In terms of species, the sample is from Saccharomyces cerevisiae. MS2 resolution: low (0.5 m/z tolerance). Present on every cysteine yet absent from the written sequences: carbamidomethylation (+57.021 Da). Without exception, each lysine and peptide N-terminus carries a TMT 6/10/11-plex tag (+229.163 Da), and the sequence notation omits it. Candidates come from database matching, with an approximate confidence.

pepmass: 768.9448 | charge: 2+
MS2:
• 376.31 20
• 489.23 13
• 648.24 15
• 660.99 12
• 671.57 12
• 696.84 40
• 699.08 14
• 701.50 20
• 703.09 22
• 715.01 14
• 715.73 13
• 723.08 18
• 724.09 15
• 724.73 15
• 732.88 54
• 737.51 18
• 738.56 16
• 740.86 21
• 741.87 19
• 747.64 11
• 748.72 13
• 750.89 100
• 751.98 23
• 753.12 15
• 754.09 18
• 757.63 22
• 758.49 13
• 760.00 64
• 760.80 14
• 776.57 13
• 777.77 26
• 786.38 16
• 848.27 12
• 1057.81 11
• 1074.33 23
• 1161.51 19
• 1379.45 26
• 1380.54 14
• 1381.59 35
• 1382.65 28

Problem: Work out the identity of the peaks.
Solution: 376.31 y1 +K, 489.23 y2 +L, 776.57 y5 +SSI, 648.24 b4, 848.27 b6 +IS, 1161.51 b9 +SIL, 760.00 precursor-18(2+)

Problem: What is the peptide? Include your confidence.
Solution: SGNCISSILK (confidence 0.99)

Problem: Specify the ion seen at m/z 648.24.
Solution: The ion observed at m/z 648.24 is b4. It represents the first 4 residues (SGNC), charge 1+.

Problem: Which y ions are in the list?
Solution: y1, y2 and y5.

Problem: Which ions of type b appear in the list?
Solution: b4, b6 and b9.

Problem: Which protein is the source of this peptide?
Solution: Polyadenylation factor subunit 2 (PFS2, P42841), residues 250 to 259.